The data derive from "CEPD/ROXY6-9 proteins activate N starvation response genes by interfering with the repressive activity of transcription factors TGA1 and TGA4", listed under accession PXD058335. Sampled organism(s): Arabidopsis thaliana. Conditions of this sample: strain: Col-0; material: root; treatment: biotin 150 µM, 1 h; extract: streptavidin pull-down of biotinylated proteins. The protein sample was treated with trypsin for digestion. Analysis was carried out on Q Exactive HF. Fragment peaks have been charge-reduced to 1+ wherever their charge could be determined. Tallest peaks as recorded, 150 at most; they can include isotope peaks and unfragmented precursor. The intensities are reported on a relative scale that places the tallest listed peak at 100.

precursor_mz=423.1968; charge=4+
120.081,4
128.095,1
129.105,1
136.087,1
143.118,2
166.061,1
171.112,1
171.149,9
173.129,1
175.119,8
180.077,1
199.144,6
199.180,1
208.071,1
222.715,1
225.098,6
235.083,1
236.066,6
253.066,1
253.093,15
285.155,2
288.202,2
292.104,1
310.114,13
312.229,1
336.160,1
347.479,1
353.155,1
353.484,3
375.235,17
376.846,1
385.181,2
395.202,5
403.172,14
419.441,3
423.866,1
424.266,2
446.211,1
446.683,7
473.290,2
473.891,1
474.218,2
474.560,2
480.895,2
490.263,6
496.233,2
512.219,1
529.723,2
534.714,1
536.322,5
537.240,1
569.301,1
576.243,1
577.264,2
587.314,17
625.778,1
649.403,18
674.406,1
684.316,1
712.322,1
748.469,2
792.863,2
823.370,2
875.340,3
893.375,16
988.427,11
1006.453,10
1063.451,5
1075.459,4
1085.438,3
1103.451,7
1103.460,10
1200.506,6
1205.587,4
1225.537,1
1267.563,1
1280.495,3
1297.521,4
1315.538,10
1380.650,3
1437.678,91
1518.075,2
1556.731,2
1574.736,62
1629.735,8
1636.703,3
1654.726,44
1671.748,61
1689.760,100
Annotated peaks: none
Peptide call: unknown
Neutral mass: 1688.758 Da